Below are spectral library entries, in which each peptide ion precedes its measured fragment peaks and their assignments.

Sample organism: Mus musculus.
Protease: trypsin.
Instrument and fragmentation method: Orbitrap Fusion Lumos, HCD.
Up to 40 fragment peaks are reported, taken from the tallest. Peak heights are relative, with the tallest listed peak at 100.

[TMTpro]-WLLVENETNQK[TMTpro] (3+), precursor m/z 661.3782
102.06	7	E immonium
110.07	7	?
120.08	9	?
174.06	11	?
175.12	6	?
178.26	12	?
216.10	7	internal TN
226.08	15	internal EN-18
229.12	7	internal VE
230.17	12	?
244.09	13	internal EN
305.21	20	whole tag
323.23	5	?
327.13	5	?
359.24	5	?
388.29	18	?
425.26	7	?
451.32	64	y1
463.30	6	a1
491.29	27	b1
539.32	12	?
562.35	11	y2-17
579.38	21	y2
589.36	6	?
590.37	27	?
594.84	9	?
604.38	63	b2
633.41	19	?
652.40	15	?
676.39	10	y3-17
693.42	26	y3
717.46	100	b3
751.47	5	?
764.41	6	?
777.44	7	y4-17
794.47	16	y4
816.53	48	b4
913.42	7	?
945.58	28	b5
1059.62	8	b6
Match probability: 99%